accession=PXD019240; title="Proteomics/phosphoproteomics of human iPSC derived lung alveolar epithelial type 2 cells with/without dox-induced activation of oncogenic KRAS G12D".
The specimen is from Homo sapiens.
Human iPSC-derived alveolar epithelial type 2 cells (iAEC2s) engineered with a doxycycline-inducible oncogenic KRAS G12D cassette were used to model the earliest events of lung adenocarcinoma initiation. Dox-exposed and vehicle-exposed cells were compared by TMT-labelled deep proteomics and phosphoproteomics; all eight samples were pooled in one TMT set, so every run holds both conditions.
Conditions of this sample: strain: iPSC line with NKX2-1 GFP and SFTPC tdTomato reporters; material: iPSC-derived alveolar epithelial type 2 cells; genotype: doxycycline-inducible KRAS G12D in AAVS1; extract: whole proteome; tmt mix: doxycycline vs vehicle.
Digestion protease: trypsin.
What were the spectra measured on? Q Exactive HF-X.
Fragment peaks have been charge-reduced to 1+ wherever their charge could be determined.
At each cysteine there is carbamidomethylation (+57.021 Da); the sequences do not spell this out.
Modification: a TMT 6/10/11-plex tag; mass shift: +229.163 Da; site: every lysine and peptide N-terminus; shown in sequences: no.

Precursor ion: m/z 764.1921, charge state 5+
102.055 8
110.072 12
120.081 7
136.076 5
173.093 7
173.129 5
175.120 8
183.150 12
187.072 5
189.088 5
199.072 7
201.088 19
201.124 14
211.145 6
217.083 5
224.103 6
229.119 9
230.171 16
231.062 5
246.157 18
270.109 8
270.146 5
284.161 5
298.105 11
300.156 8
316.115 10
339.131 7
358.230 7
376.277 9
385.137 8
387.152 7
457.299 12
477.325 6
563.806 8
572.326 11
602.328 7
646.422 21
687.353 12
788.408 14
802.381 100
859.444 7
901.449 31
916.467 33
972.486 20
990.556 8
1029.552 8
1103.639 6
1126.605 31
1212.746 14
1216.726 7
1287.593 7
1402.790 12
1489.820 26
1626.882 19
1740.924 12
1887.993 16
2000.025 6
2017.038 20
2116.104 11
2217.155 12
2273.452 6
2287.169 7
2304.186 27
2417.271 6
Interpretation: GAVDDDVAEADIISTVEFNHSGELLATGDKGGR - 0.99
Modifications: only the fixed ones; Molecular formula: C157[13C]8H264N42[15N]2O59; Calculated monoisotopic mass: 3815.9219 Da; Mass error: +0.6 ppm; Bonds covered: 23 of 32; Protein: Serine/threonine-protein phosphatase 2A 55 kDa regulatory subunit B alpha isoform (PPP2R2A, P63151); Organism: Homo sapiens; Precursor neutral mass: 3815.924 Da; Stretches of unproven order: G1-A2, E9-D11, G22-E23, A26-D29, K30-G32
Assigned peaks: imm E = 102.055; imm H = 110.072; imm F = 120.081; internal AT = 173.093; internal IS-CO = 173.129; y1 = 175.120; internal AD = 187.072; internal ST = 189.088; internal AE = 201.088; internal IS = 201.124; internal DI = 229.119; cleaved tag = 230.171; internal DD = 231.062; internal EAD-H2O = 298.105; internal VAE = 300.156; internal EAD = 316.115; b2 = 358.230; internal AEAD = 387.152; b3 = 457.299; b4 = 572.326; y4 = 646.422; b5 = 687.353; b6 = 802.381; b7 = 901.449; b8 = 972.486; y8 = 990.556; y9 = 1103.639; y10 = 1216.726; b11 = 1287.593; y12 = 1402.790; y13 = 1489.820; y14 = 1626.882; y15 = 1740.924; y16 = 1887.993; y17-NH3 = 2000.025; y17 = 2017.038; y18 = 2116.104; y19 = 2217.155; y20-NH3 = 2287.169; y20 = 2304.186; y21 = 2417.271